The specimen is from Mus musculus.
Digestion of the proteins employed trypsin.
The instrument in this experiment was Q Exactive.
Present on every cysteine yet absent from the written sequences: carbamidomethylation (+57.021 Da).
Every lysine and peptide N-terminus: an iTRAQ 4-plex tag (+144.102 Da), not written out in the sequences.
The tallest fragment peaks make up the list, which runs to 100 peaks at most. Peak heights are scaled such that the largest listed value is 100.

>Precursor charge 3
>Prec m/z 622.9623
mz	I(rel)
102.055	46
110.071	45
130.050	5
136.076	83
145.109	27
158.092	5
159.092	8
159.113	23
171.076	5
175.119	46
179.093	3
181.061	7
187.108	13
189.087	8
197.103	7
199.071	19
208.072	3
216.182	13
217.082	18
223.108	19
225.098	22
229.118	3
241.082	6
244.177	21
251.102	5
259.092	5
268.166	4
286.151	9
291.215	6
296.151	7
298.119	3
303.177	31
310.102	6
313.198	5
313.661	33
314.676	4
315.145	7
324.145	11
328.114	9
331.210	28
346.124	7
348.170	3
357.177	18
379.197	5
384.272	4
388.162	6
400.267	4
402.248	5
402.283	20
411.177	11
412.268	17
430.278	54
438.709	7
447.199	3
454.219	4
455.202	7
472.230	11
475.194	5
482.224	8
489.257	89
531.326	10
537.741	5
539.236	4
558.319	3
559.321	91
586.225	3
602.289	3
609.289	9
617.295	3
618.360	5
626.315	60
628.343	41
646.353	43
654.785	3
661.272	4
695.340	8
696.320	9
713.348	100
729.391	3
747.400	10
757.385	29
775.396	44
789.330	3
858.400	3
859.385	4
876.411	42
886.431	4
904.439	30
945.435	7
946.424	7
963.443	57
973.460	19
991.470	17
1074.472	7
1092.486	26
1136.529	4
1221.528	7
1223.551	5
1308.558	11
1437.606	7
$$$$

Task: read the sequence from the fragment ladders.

Precursor neutral mass is 1865.865 Da (m/z 622.9623, charge state 3+).

y ions read from the C-terminal end; the starting point is water plus a proton (19.018):
y1 175.119: +156.101 = R
y2 303.177: +128.058 = Q
y3 489.257: +186.080 = W
y4 626.315: +137.058 = H
y5 713.348: +87.033 = S
y6 876.411: +163.063 = Y
y7 963.443: +87.032 = S
y8 1092.486: +129.043 = E
y9 1221.528: +129.042 = E
y10 1308.558: +87.030 = S
y11 1437.606: +129.048 = E
Remaining mass between the last y ion and MH+: 429.27 = perhaps V + W, after taking off the terminal +144.10 (order unknown)

b fragments, read from the N-terminus, starting with one proton (1.007):
b1 244.177: +243.170 = V with the terminal +144.10
b2 331.210: +87.033 = S
b3 430.278: +99.068 = V
b4 559.321: +129.043 = E
b5 646.353: +87.032 = S
b6 775.396: +129.043 = E
b7 904.439: +129.043 = E
b8 991.470: +87.031 = S

Matched to VSVESEESYSHWQR, 1865.867 Da calc.

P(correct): 99%
Fragment matches: 713.348 -> y5, 559.321 -> b4, 489.257 -> y3, 136.076 -> imm(Y), 626.315 -> y4, 963.443 -> y7, 430.278 -> b3, 175.119 -> y1, 102.055 -> imm(E), 110.071 -> imm(H), 775.396 -> b6, 646.353 -> b5, 876.411 -> y6, 628.343 -> b5-H2O, 313.661 -> y4(2+), 303.177 -> y2, 904.439 -> b7, 757.385 -> b6-H2O, 331.210 -> b2, 145.109 -> cleaved tag, 1092.486 -> y8, 159.113 -> internal-SV-CO, 225.098 -> internal-SH, 244.177 -> b1, 402.283 -> a3, 973.460 -> b8-H2O, 199.071 -> internal-ES-H2O, 223.108 -> internal-SY-CO, 217.082 -> internal-ES, 357.177 -> y5(2+), 412.268 -> b3-H2O, 991.470 -> b8, 216.182 -> a1, 187.108 -> internal-SV, 1308.558 -> y10, 472.230 -> y3-NH3, 324.145 -> internal-HW, 411.177 -> internal-SHW, 531.326 -> a4, 747.400 -> a6, 609.289 -> y4-NH3, 696.320 -> y5-NH3, 286.151 -> y2-NH3, 328.114 -> internal-ESE-H2O, 695.340 -> y5-H2O, 189.087 -> internal-ES-CO, 482.224 -> y7(2+), 159.092 -> imm(W), 1074.472 -> y8-H2O, 1221.528 -> y9, 1437.606 -> y11, 296.151 -> internal-HW-CO, 946.424 -> y7-NH3, 346.124 -> internal-ESE, 315.145 -> internal-WQ, 197.103 -> internal-SH-CO, 945.435 -> y7-H2O, 438.709 -> y6(2+), 241.082 -> internal-EE-H2O, 388.162 -> internal-YSH, 251.102 -> internal-SY, 259.092 -> internal-EE, 158.092 -> y1-NH3, 1223.551 -> b10-H2O, 537.741 -> y8-H2O(2+), 618.360 -> a5, 475.194 -> internal-SYSH, 313.198 -> b2-H2O, 859.385 -> y6-NH3, 539.236 -> internal-SHWQ, 886.431 -> b7-H2O, 1136.529 -> b9-H2O, 858.400 -> y6-H2O, 654.785 -> y10(2+), 229.118 -> internal-VE, 348.170 -> y5-H2O(2+)